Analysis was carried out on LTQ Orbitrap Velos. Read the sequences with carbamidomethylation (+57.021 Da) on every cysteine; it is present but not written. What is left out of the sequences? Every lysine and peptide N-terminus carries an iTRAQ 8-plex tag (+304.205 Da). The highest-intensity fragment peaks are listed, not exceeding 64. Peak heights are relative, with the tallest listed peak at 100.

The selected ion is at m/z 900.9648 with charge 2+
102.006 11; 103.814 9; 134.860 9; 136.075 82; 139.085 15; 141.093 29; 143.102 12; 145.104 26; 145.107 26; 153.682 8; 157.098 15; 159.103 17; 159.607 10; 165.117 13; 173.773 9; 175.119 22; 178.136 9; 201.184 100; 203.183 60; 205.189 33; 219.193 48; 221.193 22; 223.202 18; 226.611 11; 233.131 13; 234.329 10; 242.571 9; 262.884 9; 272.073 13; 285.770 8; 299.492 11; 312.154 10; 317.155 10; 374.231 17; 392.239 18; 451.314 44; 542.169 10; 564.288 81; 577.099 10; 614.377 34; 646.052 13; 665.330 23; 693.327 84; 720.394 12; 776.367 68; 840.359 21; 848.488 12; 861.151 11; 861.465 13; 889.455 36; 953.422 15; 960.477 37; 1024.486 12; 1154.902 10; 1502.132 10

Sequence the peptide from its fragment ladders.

The precursor ion (m/z 900.9648, charge 2+) has a neutral mass of 1799.915 Da.

With water plus a proton (19.018) as the starting point, the y ladder from the C-terminus reads:
y1 451.314: +432.296 = K(+304.21)
y2 614.377: +163.063 = Y
y4 848.488: +234.111 = possibly A + Y, or F + S, or H + P (order not shown)
The last y ion falls 952.43 short of MH+, which corresponds to a gap that this step does not resolve

b ions: N-terminus first, starting mass one proton (1.007):
b1 392.239: +391.232 = S with the terminal +304.21
b3 564.288: +172.049 = possibly D + G (order not shown)
b4 693.327: +129.039 = E
b5 840.359: +147.032 = M(+15.99)
b7 1024.486: +184.127 = possibly A + L/I (order not shown)
End of the b ladder to MH+ - H2O: 758.43 = a gap that this step does not resolve

Between the cleavages of b 840.359 and y 848.488, by the precursor mass: 113.08 = L/I
Between the cleavages of b 1024.486 and y 848.488, by the precursor mass: 71.04 = A
Between the cleavages of b 1024.486 and y 614.377, by the precursor mass: 163.07 = Y

Together the steps give S{172.049}EM(ox)LAYYK, with each open stretch written as its mass. Any L could be I.

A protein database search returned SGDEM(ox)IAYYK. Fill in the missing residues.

- GD: calculated 172.048, observed 172.049
The peptide's calculated mass is 1799.923 Da.

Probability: 99%
Fragment annotation:
Y immonium: 136.075
b_1: 392.239
y_1: 451.314
b_3: 564.288
y_2: 614.377
a_4: 665.330
b_4: 693.327
b_5-CH4SO: 776.367
b_5: 840.359
y_4: 848.488
b_6-CH4SO: 889.455
b_7-CH4SO: 960.477
b_7: 1024.486